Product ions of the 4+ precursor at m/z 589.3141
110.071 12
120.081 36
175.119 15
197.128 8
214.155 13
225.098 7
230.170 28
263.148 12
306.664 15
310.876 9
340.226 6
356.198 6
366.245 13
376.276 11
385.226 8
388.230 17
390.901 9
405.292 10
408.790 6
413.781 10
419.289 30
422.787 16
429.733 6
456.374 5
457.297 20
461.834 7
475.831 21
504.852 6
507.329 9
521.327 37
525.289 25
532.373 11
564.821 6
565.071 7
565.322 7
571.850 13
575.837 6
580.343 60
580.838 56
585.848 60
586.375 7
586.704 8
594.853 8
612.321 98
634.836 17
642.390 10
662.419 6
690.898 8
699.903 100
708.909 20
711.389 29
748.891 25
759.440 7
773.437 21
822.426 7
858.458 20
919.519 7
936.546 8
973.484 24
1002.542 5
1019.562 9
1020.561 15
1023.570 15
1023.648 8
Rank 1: (tmt)-SGK(tmt)LS(ph)QELDFVSHNVR
Match probability: 85%
Alternative assignments: (tmt)-S(ph)GK(tmt)LSQELDFVSHNVR [15%]
Localization is not certain.
Modified residues: a TMT 6/10/11-plex tag on the N-terminus, a TMT 6/10/11-plex tag on K3 and phosphorylation on S5 | Elemental formula: C94[13C]8H167N26[15N]2O33P | Calculated mass: 2353.2197 Da | Mass error: +3.2 ppm | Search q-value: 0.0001 | Protein match: Nucleobindin-1 (Nucb1, Q02819) | Position in protein: 81-96 | Protein's organism: Mus musculus | Order not shown by the fragments: S1-K3, S5-E7, N14-V15
Ions assigned, assuming the first:
* 110.071 = Imm-H
* 120.081 = Imm-F
* 175.119 = y1
* 225.098 = internal SH
* 230.170 = intact tag
* 263.148 = y4++
* 306.664 = y5++
* 356.198 = y6++
* 366.245 = b3++
* 388.230 = y3
* 413.781 = b4-H2O++
* 422.787 = b4++
* 429.733 = y7++
* 457.297 = b5-H3PO4++
* 521.327 = b6-H3PO4++
* 525.289 = y4
* 564.821 = precursor-H3PO4++++
* 565.071 = precursor-H3PO4++++ isotope
* 565.322 = precursor-H3PO4++++ 2nd isotope
* 585.848 = b7-H3PO4++
* 612.321 = y5
* 634.836 = b7++
* 642.390 = b8-H3PO4++
* 699.903 = b9-H3PO4++
* 711.389 = y6
* 748.891 = b9++
* 773.437 = b10-H3PO4++
* 822.426 = b10++
* 858.458 = y7
* 973.484 = y8

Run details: Source organism: Mus musculus. Sample conditions: strain: C57BL/6J; material: quadriceps muscle; extract: TiO2 phosphopeptide enrichment (acetyl-lysine flow-through); sex: male; mixed groups: young, aged, aged + Corylin, pooled reference. Protease used: trypsin. Spectrometer: Orbitrap Fusion Lumos.